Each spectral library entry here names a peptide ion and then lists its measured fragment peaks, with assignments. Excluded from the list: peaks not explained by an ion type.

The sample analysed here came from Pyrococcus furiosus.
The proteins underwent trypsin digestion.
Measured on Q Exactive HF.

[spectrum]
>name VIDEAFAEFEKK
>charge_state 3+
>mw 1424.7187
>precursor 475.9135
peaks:
ion at 120.0808, 92 [imm F]
ion at 129.1023, 80 [y1-H2O]
ion at 147.1130, 28 [y1]
ion at 185.1647, 100 [a2]
ion at 213.1605, 11 [b2]
ion at 275.2068, 28 [y2]
ion at 316.1141, 57 [int DEA]
ion at 348.1537, 14 [int EAF]
ion at 404.2485, 9 [y3]
ion at 551.3157, 15 [y4]
ion at 680.3587, 8 [y5]
ion at 751.4001, 43 [y6]
ion at 898.4576, 16 [y7]
ion at 969.4923, 13 [y8]
Assignment confidence: 0.99

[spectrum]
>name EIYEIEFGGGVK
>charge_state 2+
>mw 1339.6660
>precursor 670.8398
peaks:
ion at 120.0813, 11 [imm F]
ion at 136.0756, 100 [imm Y]
ion at 147.1133, 9 [y1]
ion at 215.1393, 76 [a2]
ion at 225.1243, 5 [b2-H2O]
ion at 243.1342, 27 [b2]
ion at 265.1178, 12 [int YE-CO]
ion at 293.1141, 32 [int YE]
ion at 417.2454, 20 [y5]
ion at 564.3079, 21 [y6]
ion at 693.3542, 20 [y7]
ion at 806.4407, 28 [y8]
ion at 935.4723, 9 [y9]
ion at 1098.5428, 15 [y10]
Assignment confidence: 0.99

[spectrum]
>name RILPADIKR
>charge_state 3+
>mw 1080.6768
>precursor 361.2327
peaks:
ion at 112.0870, 5 [imm R-NH3]
ion at 157.1086, 7 [y1-H2O]
ion at 158.0922, 3 [y1-NH3]
ion at 175.1192, 46 [y1]
ion at 208.6527, 34 [y3++]
ion at 242.1976, 16 [a2]
ion at 270.1920, 26 [b2]
ion at 284.1259, 5 [int PAD]
ion at 286.1871, 6 [y2-NH3]
ion at 303.2133, 46 [y2]
ion at 350.2111, 8 [y6++]
ion at 355.2818, 24 [a3]
ion at 383.2761, 100 [b3]
ion at 416.2968, 26 [y3]
ion at 523.3671, 3 [a5]
ion at 531.3256, 30 [y4]
ion at 551.3679, 4 [b5]
ion at 602.3615, 21 [y5]
ion at 666.3917, 27 [b6]
ion at 699.4142, 10 [y6]
Assignment confidence: 0.99

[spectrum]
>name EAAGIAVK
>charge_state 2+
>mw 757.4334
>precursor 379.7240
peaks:
ion at 129.1020, 60 [y1-H2O]
ion at 130.0861, 49 [y1-NH3]
ion at 147.1126, 91 [y1]
ion at 173.0920, 30 [a2]
ion at 183.0766, 32 [b2-H2O]
ion at 242.1489, 100 [int AGI]
ion at 246.1808, 48 [y2]
ion at 254.1127, 17 [b3-H2O]
ion at 313.1855, 28 [int AAGI]
ion at 317.2185, 97 [y3]
ion at 430.2999, 16 [y4]
ion at 487.3245, 85 [y5]
ion at 558.3594, 39 [y6]
Assignment confidence: 0.99

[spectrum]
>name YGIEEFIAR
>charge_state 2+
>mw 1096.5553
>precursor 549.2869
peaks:
ion at 120.0812, 8 [imm F]
ion at 136.0760, 100 [imm Y]
ion at 175.1193, 18 [y1]
ion at 193.0979, 5 [a2]
ion at 221.0928, 24 [b2]
ion at 243.1346, 4 [int IE]
ion at 246.1555, 10 [y2]
ion at 259.0929, 6 [int EE]
ion at 359.2399, 7 [y3]
ion at 506.3078, 28 [y4]
ion at 635.3547, 30 [y5]
ion at 764.3935, 44 [y6]
ion at 877.4774, 7 [y7]
ion at 934.5024, 37 [y8]
Assignment confidence: 0.99